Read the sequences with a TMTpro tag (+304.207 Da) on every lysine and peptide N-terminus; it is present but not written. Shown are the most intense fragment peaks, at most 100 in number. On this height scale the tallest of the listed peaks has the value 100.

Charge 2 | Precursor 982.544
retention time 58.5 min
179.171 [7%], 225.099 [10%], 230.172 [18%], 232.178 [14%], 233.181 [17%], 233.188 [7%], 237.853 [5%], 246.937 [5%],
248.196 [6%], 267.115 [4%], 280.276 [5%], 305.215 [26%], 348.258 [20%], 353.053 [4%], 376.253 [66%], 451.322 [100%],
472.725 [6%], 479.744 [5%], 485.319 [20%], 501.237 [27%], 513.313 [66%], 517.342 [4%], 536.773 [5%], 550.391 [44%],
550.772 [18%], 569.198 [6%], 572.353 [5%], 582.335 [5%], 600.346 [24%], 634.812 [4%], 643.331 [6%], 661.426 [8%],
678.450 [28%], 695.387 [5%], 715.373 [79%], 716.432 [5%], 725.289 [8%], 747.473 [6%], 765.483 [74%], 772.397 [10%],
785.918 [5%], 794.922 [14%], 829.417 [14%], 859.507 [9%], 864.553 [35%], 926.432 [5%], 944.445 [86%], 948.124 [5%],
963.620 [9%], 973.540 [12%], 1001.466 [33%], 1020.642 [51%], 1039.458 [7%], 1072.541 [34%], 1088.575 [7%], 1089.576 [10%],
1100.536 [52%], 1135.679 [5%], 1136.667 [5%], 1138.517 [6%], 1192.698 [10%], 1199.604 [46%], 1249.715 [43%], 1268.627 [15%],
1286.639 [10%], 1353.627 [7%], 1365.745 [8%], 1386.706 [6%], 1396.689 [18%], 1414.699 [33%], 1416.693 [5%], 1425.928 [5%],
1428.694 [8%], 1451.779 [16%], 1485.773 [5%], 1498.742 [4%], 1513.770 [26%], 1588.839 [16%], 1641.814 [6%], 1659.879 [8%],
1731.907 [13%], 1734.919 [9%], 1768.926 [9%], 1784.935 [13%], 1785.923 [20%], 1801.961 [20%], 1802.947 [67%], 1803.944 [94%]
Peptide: AHSDGGDGVVSQVK
Confidence: 0.99
Modifications: only the fixed ones
Monoisotopic mass: 1963.0620 Da
Intensity explained: 72%
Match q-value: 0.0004
Organism: Mus musculus
Peak labels: {"int HS": 225.10, "cleaved tag": 305.22, "a1": 348.26, "b1": 376.25, "y1": 451.32, "b7++": 472.73, "a2": 485.32, "b8++": 501.24, "b2": 513.31, "y2": 550.39, "b9++": 550.77, "a3": 572.35, "b3-H2O": 582.34, "b3": 600.35, "b11-H2O++": 634.81, "y3-NH3": 661.43, "y3": 678.45, "b4": 715.37, "y4-H2O": 747.47, "y4": 765.48, "b5": 772.40, "y13-H2O++": 785.92, "y13++": 794.92, "b6": 829.42, "y5": 864.55, "b7-H2O": 926.43, "b7": 944.45, "y6": 963.62, "p-H2O++": 973.54, "b8": 1001.47, "y7": 1020.64, "a9": 1072.54, "b9": 1100.54, "y8": 1135.68, "y9": 1192.70, "b10": 1199.60, "y10": 1249.72, "b11-H2O": 1268.63, "b11": 1286.64, "a12": 1386.71, "b12-H2O": 1396.69, "b12": 1414.70, "y12": 1451.78, "a13": 1485.77, "b13": 1513.77, "y13": 1588.84}

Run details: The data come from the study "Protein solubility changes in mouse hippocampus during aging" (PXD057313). Biological source: Mus musculus. Digested with trypsin. Instrument: Orbitrap Exploris 480; fragmentation: HCD.